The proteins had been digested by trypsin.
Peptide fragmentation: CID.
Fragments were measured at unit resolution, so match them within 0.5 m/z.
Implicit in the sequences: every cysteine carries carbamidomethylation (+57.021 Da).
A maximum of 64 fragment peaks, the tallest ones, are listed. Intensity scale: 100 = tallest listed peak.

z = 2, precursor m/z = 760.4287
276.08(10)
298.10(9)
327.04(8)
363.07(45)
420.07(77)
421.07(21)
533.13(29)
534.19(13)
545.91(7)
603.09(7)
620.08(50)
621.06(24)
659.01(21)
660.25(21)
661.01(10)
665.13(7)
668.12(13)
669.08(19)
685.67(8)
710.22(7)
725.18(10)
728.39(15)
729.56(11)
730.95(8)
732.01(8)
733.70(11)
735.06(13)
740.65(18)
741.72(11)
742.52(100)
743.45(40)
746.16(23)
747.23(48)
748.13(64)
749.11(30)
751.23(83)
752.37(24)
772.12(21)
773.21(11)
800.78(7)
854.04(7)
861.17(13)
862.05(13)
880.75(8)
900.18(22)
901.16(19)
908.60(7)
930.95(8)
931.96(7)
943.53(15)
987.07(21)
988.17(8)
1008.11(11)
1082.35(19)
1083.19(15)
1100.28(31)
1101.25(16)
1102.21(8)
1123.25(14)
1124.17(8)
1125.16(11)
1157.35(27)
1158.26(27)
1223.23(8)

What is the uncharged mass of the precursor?
1518.843 Da; that is (m/z − 1.00728) times 2.

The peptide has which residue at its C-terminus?
Arginine, R.

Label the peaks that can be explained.
- y2 +TR, 276.08
- y3 +S, 363.07
- y4 +G, 420.07
- y5 +L, 533.13
- y6 +S, 620.08
- y7 +Q, 748.13
- y8 +I, 861.17
- y9 +F, 1008.11
- y10 +D, 1123.25
- y12 2+ +IV, 668.12
- b3 +AII, 298.10
- b6 +VDF, 659.01
- b7 +I, 772.12
- b8 +Q, 900.18
- b9 +S, 987.07
- b10 +L, 1100.28
- b11 +G, 1157.35
- b10-H2O, 1082.35
- prec-H2O 2+, 751.23
- y4 M+1, 421.07
- y5 M+1, 534.19
- y6 M+1, 621.06
- y7 M+1, 749.11
- b7 M+1, 773.21
- b9 M+1, 988.17
- b10-H2O M+1, 1083.19
- b10 M+1, 1101.25
- y10 M+1, 1124.17

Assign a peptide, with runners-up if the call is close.
AIIVDFIQSLGSTR
Assignment confidence: 0.99

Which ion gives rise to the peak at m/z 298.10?
m/z 298.10 is b3: the first 3 residues (AII), charge 1+.